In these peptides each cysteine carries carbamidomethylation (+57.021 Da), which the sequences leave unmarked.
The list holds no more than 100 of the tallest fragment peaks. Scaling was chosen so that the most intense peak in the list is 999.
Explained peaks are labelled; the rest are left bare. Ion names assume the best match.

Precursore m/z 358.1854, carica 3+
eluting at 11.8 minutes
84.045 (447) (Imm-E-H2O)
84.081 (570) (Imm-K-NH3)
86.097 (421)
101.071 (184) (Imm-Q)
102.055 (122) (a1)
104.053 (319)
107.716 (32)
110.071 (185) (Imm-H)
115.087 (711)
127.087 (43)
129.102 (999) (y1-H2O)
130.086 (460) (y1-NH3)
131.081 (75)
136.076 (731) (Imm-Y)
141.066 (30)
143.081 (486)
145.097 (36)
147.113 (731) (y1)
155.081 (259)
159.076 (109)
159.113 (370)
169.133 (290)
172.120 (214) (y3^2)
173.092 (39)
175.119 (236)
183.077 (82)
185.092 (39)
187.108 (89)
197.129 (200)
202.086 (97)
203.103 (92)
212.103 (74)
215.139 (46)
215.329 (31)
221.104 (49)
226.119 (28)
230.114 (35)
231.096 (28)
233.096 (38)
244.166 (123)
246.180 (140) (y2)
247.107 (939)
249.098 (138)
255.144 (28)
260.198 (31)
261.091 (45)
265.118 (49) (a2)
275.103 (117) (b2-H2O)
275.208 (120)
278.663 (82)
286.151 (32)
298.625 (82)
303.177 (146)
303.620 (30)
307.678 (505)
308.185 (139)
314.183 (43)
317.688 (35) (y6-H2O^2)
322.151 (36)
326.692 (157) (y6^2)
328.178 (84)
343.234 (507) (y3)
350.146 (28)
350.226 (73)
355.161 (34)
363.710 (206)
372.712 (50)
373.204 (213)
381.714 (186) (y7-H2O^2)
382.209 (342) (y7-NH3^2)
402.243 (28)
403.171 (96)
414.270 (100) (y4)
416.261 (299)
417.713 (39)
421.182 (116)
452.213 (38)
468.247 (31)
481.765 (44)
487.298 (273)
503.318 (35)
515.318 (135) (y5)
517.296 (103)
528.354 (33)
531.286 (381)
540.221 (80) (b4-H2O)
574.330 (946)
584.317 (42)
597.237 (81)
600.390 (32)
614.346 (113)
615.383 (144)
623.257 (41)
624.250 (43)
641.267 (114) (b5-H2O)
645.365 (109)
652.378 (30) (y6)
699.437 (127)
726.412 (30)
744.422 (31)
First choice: EYQHTAPVK (prob. 99%)
Modified residues: none
Precursor mass error: -0.5 ppm
Share of listed intensity explained: 38%

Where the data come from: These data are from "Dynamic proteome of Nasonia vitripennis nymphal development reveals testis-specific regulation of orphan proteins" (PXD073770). The biological source of the sample is Nasonia vitripennis. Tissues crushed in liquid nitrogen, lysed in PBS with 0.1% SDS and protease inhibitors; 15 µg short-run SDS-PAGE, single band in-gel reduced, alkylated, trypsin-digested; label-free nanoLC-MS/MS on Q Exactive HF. The proteins underwent trypsin digestion. Which instrument? Q Exactive HF.